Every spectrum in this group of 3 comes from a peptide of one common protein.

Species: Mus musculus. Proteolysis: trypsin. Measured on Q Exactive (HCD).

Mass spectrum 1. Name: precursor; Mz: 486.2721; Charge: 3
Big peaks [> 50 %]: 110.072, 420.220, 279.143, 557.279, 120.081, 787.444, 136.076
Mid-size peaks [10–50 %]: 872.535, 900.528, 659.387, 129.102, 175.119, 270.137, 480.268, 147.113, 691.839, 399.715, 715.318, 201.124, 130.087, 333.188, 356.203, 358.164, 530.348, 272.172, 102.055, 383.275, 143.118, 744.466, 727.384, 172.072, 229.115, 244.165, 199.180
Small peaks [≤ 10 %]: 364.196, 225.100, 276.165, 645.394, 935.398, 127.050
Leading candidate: RLLFEAGLHSSAR
Chance of being right: 99%
Peaks accounted for: 175.119 y1; 333.188 y3; 420.220 y4; 557.279 y5; 279.143 y5++; 727.384 y7; 364.196 y7++; 399.715 y8++; 383.275 b3; 530.348 b4; 659.387 b5; 787.444 b7; 900.528 b8; 270.137 y5-H2O++; 872.535 a8; 480.268 precursor-H2O+++; 225.100 int HS; 102.055 imm. E; 110.072 imm. H; 120.081 imm. F

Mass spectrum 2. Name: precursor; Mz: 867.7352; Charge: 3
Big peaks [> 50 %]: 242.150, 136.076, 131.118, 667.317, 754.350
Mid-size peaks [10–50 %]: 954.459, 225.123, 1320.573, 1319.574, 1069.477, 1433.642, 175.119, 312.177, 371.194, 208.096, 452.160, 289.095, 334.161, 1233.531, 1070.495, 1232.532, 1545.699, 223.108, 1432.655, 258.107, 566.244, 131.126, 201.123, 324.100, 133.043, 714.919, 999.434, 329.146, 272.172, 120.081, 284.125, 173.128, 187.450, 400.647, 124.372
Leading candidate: LQEAYC[Carbamidomethyl]QYLLSYDSLSPEEHR
Chance of being right: 99%
Peaks accounted for: 175.119 y1; 312.177 y2; 667.317 y5; 334.161 y5++; 754.350 y6; 954.459 y8; 1069.477 y9; 1232.532 y10; 1319.574 y11; 1432.655 y12; 242.150 b2; 371.194 b3; 225.123 b2-NH3; 173.128 int LS-CO; 201.123 int LS; 258.107 int QE; 289.095 int C[Carbamidomethyl]Q; 324.100 int YC[Carbamidomethyl]; 329.146 int QEA; 452.160 int YC[Carbamidomethyl]Q; 133.043 imm. C(cam); 136.076 imm. Y; 1233.531 y10 isotope; 1320.573 y11 isotope

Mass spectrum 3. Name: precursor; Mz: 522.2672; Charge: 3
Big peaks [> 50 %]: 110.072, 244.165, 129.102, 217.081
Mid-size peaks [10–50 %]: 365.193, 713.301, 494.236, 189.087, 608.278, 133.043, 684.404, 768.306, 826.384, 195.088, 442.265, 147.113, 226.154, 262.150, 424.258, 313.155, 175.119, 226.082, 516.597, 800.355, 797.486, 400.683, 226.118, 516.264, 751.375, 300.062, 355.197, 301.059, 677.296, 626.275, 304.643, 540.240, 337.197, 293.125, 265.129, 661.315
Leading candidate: HGGIENC[Carbamidomethyl]LNKPTPK
Chance of being right: 99%
Peaks accounted for: 147.113 y1; 244.165 y2; 442.265 y4; 684.404 y6; 797.486 y7; 195.088 b2; 365.193 b4; 494.236 b5; 608.278 b6; 304.643 b6++; 768.306 b7; 661.315 b12++; 129.102 y1-H2O; 226.154 y2-H2O; 424.258 y4-H2O; 337.197 a4; 516.264 precursor-H2O+++; 516.597 precursor-NH3+++; 110.072 imm. H; 133.043 imm. C(cam)

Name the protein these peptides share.
Protein Jumonji (Jarid2, Q62315).

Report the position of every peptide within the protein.
LQEAYCQYLLSYDSLSPEEHR (695-715), RLLFEAGLHSSAR (1095-1107), HGGIENCLNKPTPK (1202-1215).

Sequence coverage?
Sequence coverage: 48/1234 residues, 4%.